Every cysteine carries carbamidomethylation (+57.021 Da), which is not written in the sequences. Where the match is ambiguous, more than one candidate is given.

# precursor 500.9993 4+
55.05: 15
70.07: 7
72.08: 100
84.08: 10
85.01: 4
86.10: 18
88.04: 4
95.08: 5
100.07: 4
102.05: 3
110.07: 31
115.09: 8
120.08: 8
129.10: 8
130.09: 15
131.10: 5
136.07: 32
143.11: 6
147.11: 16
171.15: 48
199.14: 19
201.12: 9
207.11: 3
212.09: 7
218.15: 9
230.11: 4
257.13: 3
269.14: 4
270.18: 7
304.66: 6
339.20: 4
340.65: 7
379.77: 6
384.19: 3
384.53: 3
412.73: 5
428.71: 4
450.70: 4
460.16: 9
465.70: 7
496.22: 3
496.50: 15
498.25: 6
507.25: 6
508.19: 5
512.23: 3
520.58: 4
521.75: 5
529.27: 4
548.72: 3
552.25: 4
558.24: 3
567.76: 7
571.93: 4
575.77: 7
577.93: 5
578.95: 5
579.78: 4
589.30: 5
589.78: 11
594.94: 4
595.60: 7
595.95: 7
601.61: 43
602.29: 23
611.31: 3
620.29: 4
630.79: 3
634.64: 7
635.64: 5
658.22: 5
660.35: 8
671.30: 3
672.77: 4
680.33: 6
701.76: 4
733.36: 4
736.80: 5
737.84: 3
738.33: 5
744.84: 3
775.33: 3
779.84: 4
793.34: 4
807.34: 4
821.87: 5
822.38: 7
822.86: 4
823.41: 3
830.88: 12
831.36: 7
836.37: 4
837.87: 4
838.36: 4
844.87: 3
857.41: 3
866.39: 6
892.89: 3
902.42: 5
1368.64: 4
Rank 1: VVAASVDTFLHYAEEIAK and a calcium ion in place of two protons (+37.947 Da), position not fixed by the fragments - 90%
Source protein: Gas vesicle protein A (gvpA, P23761)
Residues: 43-60
Neutral mass: 1999.968 Da
Fragment ions: 147.11 = y1, 218.15 = y2, 660.35 = y6, 823.41 = y7, 737.84 = y12(2+), 830.88 = y14(2+), 866.39 = y15(2+), 577.93 = y15(3+), 601.61 = y16(3+), 634.64 = y17(3+), 199.14 = b2, 270.18 = b3, 589.78 = b11(2+), 671.30 = b12(2+), 129.10 = y1-18, 130.09 = y1-17, 201.12 = y2-17, 602.29 = y10-17(2+), 821.87 = y14-18(2+), 171.15 = a2, 496.50 = parent-18(4+), 230.11 = AAS internal, 72.08 = immonium V, 84.08 = immonium K-17, 86.10 = immonium L/I, 110.07 = immonium H, 120.08 = immonium F, 136.07 = immonium Y

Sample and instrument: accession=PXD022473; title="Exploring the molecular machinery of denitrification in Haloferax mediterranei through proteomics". The sample material stems from Haloferax mediterranei ATCC 33500. Experimental condition: strain: R-4 (ATCC 33500); material: membrane fraction (detergent micelles); genotype: wild type; treatment: anaerobic with 50 mM nitrate (denitrifying); time: 6 days anaerobic incubation; medium: 20% salt water with 0.5% yeast extract; extract: Triton X-100 solubilised membrane proteins; method: reversed-phase peptide LC, positive ESI QTOF, Auto MS/MS. Proteins were proteolysed with trypsin. The experiment used CID for fragmentation.